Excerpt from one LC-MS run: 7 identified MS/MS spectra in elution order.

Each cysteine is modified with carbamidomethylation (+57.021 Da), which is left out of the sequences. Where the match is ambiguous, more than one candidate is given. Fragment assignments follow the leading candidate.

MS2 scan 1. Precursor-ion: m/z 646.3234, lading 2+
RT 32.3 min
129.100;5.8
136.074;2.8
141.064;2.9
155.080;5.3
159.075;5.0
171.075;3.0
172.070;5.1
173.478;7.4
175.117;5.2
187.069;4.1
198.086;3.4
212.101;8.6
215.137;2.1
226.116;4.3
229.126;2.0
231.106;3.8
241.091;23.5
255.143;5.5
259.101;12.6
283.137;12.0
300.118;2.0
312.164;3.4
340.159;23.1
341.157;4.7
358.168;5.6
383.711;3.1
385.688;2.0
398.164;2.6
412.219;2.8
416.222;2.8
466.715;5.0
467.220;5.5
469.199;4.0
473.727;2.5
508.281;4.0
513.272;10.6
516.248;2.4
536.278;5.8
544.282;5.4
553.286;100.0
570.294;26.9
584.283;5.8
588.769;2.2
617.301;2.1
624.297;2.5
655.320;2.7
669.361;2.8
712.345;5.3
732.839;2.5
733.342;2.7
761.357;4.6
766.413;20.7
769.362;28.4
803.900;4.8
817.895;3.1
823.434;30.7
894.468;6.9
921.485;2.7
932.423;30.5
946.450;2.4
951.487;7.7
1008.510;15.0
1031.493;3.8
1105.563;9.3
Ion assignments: y1 +R at 175.117 | y4 +PGS at 416.222 | y5 +P at 513.272 | y6 +G at 570.294 | b2 +GP at 155.080 | b6 at 467.220 | b10-H2O at 761.357
Possible identities:
1) GPSGPAGTPGPPGSR | fairly confident
PTMs: none
Theoretical neutral mass: 1290.6317 Da

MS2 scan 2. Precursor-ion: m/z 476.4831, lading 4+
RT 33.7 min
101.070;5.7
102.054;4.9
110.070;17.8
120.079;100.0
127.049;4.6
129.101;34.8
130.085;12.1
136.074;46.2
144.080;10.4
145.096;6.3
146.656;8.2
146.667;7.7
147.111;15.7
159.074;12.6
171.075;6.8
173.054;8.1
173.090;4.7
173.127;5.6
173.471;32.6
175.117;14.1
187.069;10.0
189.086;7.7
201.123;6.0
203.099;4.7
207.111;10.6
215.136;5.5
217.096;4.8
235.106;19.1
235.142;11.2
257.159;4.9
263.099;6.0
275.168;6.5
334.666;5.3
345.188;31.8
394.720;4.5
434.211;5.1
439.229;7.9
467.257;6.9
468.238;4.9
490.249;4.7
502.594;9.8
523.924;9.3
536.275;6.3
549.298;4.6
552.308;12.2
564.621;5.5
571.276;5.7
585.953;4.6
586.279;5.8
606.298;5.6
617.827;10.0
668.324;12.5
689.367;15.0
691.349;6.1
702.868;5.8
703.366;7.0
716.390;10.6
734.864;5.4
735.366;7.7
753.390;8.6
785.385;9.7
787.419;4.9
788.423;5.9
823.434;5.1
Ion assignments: y1 +K at 147.111 | y2 +Q at 275.168 | y10²⁺ at 549.298 | y11²⁺ +H at 617.827 | y12²⁺ +M[+15.9949] at 691.349 | y13²⁺ +S at 734.864 | y13³⁺ at 490.249 | y14²⁺ +T at 785.385 | y14³⁺ at 523.924 | y16³⁺ +DA at 585.953 | b2 +FD at 263.099 | b16³⁺ at 586.279 | y1-H2O at 129.101 | y1-NH3 at 130.085 | y2-H2O at 257.159 | y13-CH4SO²⁺ at 702.868 | y14-CH4SO²⁺ at 753.390 | a2 at 235.106 | internal PDLAA at 468.238 | immonium Q at 101.070 | immonium H at 110.070 | immonium F at 120.079 | y13-CH4SO²⁺ M+1 at 703.366 | y13²⁺ M+1 at 735.366
Possible identities:
1) FDATSM[+15.9949]HARPDLAAQQK | confident
PTMs: oxidation on M6
Theoretical neutral mass: 1901.9054 Da

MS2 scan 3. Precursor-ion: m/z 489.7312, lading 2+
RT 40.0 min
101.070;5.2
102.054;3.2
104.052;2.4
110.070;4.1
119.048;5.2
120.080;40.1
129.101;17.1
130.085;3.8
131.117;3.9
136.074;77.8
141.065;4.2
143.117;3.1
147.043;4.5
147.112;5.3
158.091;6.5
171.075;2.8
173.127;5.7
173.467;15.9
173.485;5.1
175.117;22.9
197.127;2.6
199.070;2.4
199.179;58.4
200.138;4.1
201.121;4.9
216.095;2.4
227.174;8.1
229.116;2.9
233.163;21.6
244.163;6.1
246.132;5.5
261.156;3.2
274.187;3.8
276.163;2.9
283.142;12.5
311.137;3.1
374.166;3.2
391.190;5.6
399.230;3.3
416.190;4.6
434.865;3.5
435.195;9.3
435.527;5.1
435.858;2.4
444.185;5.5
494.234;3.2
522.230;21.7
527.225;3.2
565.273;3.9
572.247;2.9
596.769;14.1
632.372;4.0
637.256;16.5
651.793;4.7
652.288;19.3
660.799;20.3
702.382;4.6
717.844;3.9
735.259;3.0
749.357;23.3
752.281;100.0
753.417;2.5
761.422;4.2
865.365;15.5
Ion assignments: y1 +R at 175.117 | y3 +SE at 391.190 | y4 +M at 522.230 | y5 +D at 637.256 | y6 +D at 752.281 | y7 +I at 865.365 | b2 +LI at 227.174 | y1-NH3 at 158.091 | y3-NH3 at 374.166 | y6-NH3 at 735.259 | a2 at 199.179 | immonium E at 102.054 | immonium M at 104.052
Possible identities:
1) LIDDMSER | confident
PTMs: none
Theoretical neutral mass: 977.4488 Da

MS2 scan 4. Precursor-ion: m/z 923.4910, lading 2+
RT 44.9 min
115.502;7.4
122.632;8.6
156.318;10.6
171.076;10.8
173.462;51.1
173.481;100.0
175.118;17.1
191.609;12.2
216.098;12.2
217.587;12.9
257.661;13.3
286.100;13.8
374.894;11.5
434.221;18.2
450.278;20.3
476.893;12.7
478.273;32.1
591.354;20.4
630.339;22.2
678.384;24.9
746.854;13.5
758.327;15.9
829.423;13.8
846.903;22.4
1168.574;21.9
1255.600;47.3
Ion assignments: y4 at 434.221 | y6 +PV at 630.339 | y11 at 1168.574 | y12 +S at 1255.600 | b4 at 478.273 | b5 +I at 591.354 | b6 +S at 678.384 | a4 at 450.278
Possible identities:
1) ILNHISPNEPTPVSAEK | fairly confident
PTMs: none
Theoretical neutral mass: 1844.9632 Da

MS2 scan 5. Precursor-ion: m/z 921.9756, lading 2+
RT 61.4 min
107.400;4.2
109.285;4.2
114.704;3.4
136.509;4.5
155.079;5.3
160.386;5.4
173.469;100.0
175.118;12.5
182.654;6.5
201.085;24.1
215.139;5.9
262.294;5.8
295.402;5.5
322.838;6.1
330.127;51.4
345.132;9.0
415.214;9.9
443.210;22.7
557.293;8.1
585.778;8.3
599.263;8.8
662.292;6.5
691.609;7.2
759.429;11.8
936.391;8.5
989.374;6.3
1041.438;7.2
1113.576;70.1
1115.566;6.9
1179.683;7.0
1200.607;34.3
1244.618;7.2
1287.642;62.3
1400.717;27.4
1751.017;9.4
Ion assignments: y1 +R at 175.118 | y7 at 759.429 | y10 +PEQ at 1113.576 | y10²⁺ at 557.293 | y11 +S at 1200.607 | y12 +S at 1287.642 | y13 +L at 1400.717 | b2 +AE at 201.085 | b3 +E at 330.127 | b4 +I at 443.210 | a4 at 415.214
Possible identities:
1) AEEILSSPEQSSTPVLR | confident
PTMs: none
Theoretical neutral mass: 1841.9371 Da

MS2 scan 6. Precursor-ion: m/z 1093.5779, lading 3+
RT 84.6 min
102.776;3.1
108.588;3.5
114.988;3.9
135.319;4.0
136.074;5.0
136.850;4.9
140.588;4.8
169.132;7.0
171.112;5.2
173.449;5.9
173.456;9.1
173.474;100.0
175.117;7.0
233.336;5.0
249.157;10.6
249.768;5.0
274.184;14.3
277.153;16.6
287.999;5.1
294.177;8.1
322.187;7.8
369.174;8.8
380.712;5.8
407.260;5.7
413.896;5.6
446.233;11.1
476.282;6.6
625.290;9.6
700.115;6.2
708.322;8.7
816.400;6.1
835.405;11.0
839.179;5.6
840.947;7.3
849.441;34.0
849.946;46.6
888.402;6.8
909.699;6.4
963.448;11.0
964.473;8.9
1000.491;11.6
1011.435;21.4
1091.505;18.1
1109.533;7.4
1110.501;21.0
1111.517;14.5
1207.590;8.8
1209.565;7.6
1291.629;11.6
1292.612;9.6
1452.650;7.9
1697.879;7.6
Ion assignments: y1 +R at 175.117 | y2 +F at 322.187 | y7 at 835.405 | y8 +Q at 963.448 | y9 +Q at 1091.505 | y11 +TV at 1291.629 | y15 at 1697.879 | y15²⁺ at 849.441 | b2 +LY at 277.153 | b10 at 1000.491 | y15-NH3²⁺ at 840.947 | a2 at 249.157 | internal PPV at 294.177 | internal PAAE at 369.174 | internal PPVL at 407.260 | immonium Y at 136.074 | y15²⁺ M+1 at 849.946
Possible identities:
1) LYVPAAEGAQPVATVNPPVLTVQQGQQAEFR | fairly confident
PTMs: none
Theoretical neutral mass: 3277.7095 Da

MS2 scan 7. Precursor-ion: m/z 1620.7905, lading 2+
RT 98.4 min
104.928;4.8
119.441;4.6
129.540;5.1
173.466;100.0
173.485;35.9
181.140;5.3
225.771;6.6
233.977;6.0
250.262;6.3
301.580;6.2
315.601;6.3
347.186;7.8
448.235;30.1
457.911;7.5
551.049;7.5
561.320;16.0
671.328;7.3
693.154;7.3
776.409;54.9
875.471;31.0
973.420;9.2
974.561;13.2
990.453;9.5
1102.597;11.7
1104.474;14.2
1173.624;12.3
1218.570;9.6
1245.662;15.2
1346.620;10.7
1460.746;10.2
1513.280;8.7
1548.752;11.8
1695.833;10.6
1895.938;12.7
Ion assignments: y3 +EAK at 347.186 | y4 +T at 448.235 | y5 +I at 561.320 | y7 +SQ at 776.409 | y8 +V at 875.471 | y9 +V at 974.561 | y10 +Q at 1102.597 | y11 +A at 1173.624 | y14 +TDA at 1460.746 | y23²⁺ at 1218.570 | b10 at 990.453 | b11 +N at 1104.474 | b13 +LE at 1346.620 | b10-NH3 at 973.420
Possible identities:
1) VGVGQYSNNANLEAEFSTDAAQVVSQITEAK | fairly confident
PTMs: none
Theoretical neutral mass: 3239.5582 Da

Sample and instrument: Organism: Labeo rohita. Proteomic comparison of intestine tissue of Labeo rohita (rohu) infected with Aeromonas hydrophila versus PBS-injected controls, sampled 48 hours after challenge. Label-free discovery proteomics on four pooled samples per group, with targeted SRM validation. SDS lysis, FASP trypsin digestion, C18 tip cleanup; 1 ug peptides on Easy-nLC 1200 with Orbitrap Fusion, 120 min gradient, DDA, label-free quantification. The sample: material: intestine tissue; treatment: vehicle (PBS injection); time: 48 hours post infection. Peptides were produced with trypsin as the protease. Run on Orbitrap Fusion, fragmented with HCD.